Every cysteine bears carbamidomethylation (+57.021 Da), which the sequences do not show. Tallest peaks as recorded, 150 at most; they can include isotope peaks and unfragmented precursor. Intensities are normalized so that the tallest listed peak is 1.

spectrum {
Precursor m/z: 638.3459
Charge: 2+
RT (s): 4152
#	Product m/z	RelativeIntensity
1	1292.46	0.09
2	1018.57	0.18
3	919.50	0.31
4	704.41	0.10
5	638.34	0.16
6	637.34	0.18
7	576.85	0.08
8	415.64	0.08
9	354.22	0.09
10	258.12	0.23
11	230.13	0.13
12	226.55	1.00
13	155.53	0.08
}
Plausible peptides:
1. WAVNTGYLPVR	0.90
PTMs: none; Formula: C60H90N16O15; Calculated mass: 1274.6772 Da; Error: +0.1 ppm; Matched intensity: 45%
Peaks accounted for: 230.13: a2; 258.12: b2; 354.22: y3-NH3; 638.34: precursor(2+); 704.41: y6; 919.50: y8; 1018.57: y9

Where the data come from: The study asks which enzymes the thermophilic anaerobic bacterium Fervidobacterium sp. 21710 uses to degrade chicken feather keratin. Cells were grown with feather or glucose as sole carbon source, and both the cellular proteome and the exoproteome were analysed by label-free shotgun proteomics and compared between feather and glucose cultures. Sample details: organism: Fervidobacterium sp; strain: DSM 21710; genome: CP126500. The protease used was trypsin. Note that the instrument was Orbitrap Exploris 480.